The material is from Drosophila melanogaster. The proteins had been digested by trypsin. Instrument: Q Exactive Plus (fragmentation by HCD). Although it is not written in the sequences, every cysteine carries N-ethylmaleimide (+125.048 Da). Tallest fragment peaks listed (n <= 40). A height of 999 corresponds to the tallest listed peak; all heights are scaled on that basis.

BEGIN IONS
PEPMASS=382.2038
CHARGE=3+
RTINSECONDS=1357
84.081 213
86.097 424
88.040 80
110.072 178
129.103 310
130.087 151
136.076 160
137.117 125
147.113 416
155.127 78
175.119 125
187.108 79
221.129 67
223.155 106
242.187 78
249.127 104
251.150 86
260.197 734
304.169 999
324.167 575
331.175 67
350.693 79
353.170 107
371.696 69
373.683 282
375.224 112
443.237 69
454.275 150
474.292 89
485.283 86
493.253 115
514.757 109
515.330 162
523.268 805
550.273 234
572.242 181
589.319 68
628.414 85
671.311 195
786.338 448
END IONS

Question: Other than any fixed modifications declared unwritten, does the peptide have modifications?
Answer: None.

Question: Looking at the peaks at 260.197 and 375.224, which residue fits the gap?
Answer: The residue matching the gap of 115.027 is aspartate (D), residue mass 115.027.

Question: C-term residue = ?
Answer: Lysine [K].

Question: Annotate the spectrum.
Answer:
  147.11 y1 +K
  260.20 y2 +L
  375.22 y3 +D
  474.29 y4 +V
  589.32 y5 +D
  523.27 y9(2+)
  671.31 b6
  129.10 y1-18
  130.09 y1-17
  242.19 y2-18
  514.76 y9-17(2+)
  84.08 immonium K-17
  86.10 immonium L/I
  88.04 immonium D

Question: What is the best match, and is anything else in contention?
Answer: VNRGEDVDLK
Confidence: 0.99
Other contenders: none found

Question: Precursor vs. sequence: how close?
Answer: m/z (calc) = 382.2034; error = +1.0 ppm.